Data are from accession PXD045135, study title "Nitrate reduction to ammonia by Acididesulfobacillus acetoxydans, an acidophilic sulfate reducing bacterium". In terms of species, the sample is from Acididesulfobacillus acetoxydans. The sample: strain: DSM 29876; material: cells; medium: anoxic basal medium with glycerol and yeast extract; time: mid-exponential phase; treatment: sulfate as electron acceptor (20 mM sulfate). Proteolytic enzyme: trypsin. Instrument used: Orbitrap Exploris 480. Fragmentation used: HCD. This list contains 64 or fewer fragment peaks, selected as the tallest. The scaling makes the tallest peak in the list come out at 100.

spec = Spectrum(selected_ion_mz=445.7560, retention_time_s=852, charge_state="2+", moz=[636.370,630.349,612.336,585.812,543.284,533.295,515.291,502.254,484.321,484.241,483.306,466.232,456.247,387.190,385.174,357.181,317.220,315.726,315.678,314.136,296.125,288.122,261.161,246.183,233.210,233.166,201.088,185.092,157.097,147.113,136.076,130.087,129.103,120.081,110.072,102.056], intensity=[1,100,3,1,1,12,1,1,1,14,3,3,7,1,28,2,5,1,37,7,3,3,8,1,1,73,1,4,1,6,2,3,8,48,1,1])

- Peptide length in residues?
  8 residues long.

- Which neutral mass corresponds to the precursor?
  First m/z − 1.00728, then × 2: 889.497 Da.

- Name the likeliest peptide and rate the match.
    FIPSEAVK	98%

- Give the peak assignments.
  147.11 = y1, 246.18 = y2, 317.22 = y3, 533.30 = y5, 630.35 = y6, 315.68 = y6^2+, 261.16 = b2, 129.10 = y1-H2O, 130.09 = y1-NH3, 612.34 = y6-H2O, 233.17 = a2, 157.10 = int PS-CO, 185.09 = int PS, 201.09 = int EA, 288.12 = int SEA, 296.13 = int PSE-H2O, 314.14 = int PSE, 385.17 = int PSEA, 387.19 = int SEAV, 484.24 = int PSEAV, 102.06 = Imm-E, 120.08 = Imm-F

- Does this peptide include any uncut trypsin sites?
  Zero.